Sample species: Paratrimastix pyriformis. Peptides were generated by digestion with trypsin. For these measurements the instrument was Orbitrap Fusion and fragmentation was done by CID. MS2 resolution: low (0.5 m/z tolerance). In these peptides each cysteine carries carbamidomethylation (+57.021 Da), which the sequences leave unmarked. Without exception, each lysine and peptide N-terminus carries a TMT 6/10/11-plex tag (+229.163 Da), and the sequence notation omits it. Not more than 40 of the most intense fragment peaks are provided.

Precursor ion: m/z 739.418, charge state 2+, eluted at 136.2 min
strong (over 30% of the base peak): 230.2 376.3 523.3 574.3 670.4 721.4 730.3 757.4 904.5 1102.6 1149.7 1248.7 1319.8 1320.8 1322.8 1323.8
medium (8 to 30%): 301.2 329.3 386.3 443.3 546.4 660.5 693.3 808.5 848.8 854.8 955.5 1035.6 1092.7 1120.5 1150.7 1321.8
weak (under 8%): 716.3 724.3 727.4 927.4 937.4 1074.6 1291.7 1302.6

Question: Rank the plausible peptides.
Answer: VGGMFSFFK, probability 99%

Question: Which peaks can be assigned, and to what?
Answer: 1149.7: y8 | 904.5: y5 | 757.4: y4 | 376.3: y1 | 574.3: b4 | 523.3: y2 | 730.3: p-H2O^2 | 721.4: b5 | 1102.6: b8 | 670.4: y3 | 329.3: b1 | 808.5: b6 | 955.5: b7 | 1092.7: y7 | 301.2: a1 | 443.3: b3 | 1035.6: y6 | 1150.7: y8 13C | 386.3: b2 | 693.3: a5 | 937.4: b7-H2O | 927.4: a7

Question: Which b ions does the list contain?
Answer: b1, b2, b3, b4, b5, b6, b7 and b8.